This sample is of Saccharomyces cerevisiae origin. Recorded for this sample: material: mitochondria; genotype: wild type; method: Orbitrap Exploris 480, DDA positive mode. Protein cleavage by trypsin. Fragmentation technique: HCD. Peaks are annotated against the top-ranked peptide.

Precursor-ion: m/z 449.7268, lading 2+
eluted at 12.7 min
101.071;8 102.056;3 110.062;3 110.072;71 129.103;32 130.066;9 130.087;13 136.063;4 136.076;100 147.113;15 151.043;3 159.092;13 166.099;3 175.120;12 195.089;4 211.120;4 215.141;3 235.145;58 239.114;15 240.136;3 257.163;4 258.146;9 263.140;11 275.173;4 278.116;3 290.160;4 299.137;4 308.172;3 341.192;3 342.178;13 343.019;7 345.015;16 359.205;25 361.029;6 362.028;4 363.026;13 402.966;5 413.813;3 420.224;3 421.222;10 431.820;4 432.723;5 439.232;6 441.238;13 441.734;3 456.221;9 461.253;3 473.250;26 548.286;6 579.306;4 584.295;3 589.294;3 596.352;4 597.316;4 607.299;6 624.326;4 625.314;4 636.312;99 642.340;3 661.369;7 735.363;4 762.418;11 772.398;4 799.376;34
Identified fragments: 175.120 y1 +R; 359.205 y3 +PS; 473.250 y4 +N; 636.312 y5 +Y; 799.376 y6 +Y; 263.140 b2 +VY; 341.192 y3-H2O; 342.178 y3-NH3; 456.221 y4-NH3; 235.145 a2; 278.116 internal YN; 299.137 internal NPS; 136.076 imm(Y)
Peptide: VYYNPSR
Probability: 99%
Calculated mass: 897.4345 Da; Explained intensity: 50%; Bond coverage: 5 of 6; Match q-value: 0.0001; Taxon: Saccharomyces cerevisiae; Neutral mass: 897.439 Da
Probably mixed in: HTLSWQK [z=2] - 147.113 y1; 239.114 b2; 275.173 y2; 439.232 b4; 461.253 y3; 548.286 y4; 625.314 b5; 661.369 y5; 762.418 y6